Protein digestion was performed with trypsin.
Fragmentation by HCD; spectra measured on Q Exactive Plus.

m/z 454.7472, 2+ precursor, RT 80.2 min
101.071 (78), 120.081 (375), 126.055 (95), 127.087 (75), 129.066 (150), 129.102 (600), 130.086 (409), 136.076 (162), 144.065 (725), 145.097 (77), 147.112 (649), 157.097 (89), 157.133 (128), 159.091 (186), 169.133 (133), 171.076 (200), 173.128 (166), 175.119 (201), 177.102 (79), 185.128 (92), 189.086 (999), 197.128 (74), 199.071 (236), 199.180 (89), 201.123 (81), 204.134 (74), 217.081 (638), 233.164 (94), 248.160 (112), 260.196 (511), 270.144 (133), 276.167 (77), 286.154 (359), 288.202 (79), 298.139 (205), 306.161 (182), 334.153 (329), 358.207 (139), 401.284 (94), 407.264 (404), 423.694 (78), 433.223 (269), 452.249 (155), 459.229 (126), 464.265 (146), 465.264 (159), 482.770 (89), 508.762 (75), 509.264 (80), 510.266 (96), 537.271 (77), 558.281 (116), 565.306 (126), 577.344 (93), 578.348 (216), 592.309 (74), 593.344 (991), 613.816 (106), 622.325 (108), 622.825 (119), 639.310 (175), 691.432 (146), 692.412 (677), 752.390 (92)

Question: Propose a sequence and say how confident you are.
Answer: DTVWFIK (99%)

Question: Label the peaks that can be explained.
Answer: 120.081 = F immonium; 129.102 = y1-18; 130.086 = y1-17; 147.112 = y1; 159.091 = W immonium; 173.128 = internal-TV-28; 189.086 = a2; 199.071 = b2-18; 201.123 = internal-TV; 217.081 = b2; 260.196 = y2; 286.154 = internal-VW; 298.139 = b3-18; 306.161 = internal-WF-28; 334.153 = internal-WF; 407.264 = y3; 433.223 = internal-VWF; 593.344 = y4; 692.412 = y5

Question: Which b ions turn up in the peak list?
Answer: b2.